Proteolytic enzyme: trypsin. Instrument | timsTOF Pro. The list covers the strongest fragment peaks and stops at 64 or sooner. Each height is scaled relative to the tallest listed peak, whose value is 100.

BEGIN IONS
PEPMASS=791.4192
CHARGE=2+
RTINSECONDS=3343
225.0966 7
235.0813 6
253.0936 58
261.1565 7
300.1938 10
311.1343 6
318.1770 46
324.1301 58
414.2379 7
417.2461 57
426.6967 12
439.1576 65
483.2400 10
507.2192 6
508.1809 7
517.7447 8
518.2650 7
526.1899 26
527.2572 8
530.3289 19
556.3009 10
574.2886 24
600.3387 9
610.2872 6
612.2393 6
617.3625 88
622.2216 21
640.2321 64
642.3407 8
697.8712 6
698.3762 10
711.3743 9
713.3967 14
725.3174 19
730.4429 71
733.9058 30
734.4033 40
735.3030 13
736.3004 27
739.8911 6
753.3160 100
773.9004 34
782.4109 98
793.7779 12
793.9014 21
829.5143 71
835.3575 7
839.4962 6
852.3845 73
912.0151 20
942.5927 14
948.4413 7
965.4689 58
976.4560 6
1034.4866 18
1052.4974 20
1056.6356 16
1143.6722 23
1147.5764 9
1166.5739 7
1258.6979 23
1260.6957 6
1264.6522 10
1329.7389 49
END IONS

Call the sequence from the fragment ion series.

For precursor m/z 791.4192 and charge 2+: neutral mass 1580.824 Da.

y series (read from the C-terminus; start 19.018, water plus a proton):
y2 261.1565: +242.1387 = maybe E + L/I, or K + N; order not shown
y3 318.1770: +57.0205 = G
y4 417.2461: +99.0691 = V
y5 530.3289: +113.0828 = L/I
y6 617.3625: +87.0336 = S
y7 730.4429: +113.0804 = L/I
y8 829.5143: +99.0714 = V
y9 942.5927: +113.0784 = L/I
y10 1056.6356: +114.0429 = N
y11 1143.6722: +87.0366 = S
y12 1258.6979: +115.0257 = D
y13 1329.7389: +71.0410 = A
From the final y ion to the whole peptide (MH+): 252.09 = maybe D + H; order not shown

b ladder from the N-terminus, baseline proton = 1.007:
b2 253.0936: +252.0863 = maybe D + H; order not shown
b3 324.1301: +71.0365 = A
b4 439.1576: +115.0275 = D
b5 526.1899: +87.0323 = S
b6 640.2321: +114.0422 = N
b7 753.3160: +113.0839 = L/I
b8 852.3845: +99.0685 = V
b9 965.4689: +113.0844 = L/I
b10 1052.4974: +87.0285 = S
b12 1264.6522: +212.1548 = maybe L/I + V; order not shown
The whole peptide (MH+ - H2O) lies 299.17 above the last b ion, matching maybe L/I + W; order not shown

Reading, N- to C-terminus: [252.0863]ADSNLVLSLVG[242.1387] (unresolved stretches are given as masses). I and L are not distinguished.

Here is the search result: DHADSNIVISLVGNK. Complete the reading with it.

DH weighs 252.086, for the gap of 252.0863.
NK weighs 242.138, for the gap of 242.1387.
Peptide mass: 1580.816 Da (calculated).

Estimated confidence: near certain, 99%
Explained peaks: [(225.0966, "a2"), (235.0813, "b2-H2O"), (253.0936, "b2"), (261.1565, "y2"), (300.1938, "internal-VIS"), (318.1770, "y3"), (324.1301, "b3"), (414.2379, "internal-SNIV"), (417.2461, "y4"), (426.6967, "b8²⁺"), (439.1576, "b4"), (483.2400, "b9²⁺"), (508.1809, "b5-H2O"), (517.7447, "b10-H2O²⁺"), (526.1899, "b5"), (530.3289, "y5"), (574.2886, "b11-H2O²⁺"), (600.3387, "y6-NH3"), (612.2393, "a6"), (617.3625, "y6"), (622.2216, "b6-H2O"), (640.2321, "b6"), (725.3174, "a7"), (730.4429, "y7"), (733.9058, "y14²⁺"), (734.4033, "y14²⁺ 13C"), (735.3030, "b7-H2O"), (753.3160, "b7"), (782.4109, "precursor-H2O²⁺"), (829.5143, "y8"), (835.3575, "b8-NH3"), (852.3845, "b8"), (942.5927, "y9"), (948.4413, "b9-NH3"), (965.4689, "b9"), (1034.4866, "b10-H2O"), (1052.4974, "b10"), (1056.6356, "y10"), (1143.6722, "y11"), (1147.5764, "b11-H2O"), (1258.6979, "y12"), (1264.6522, "b12"), (1329.7389, "y13")]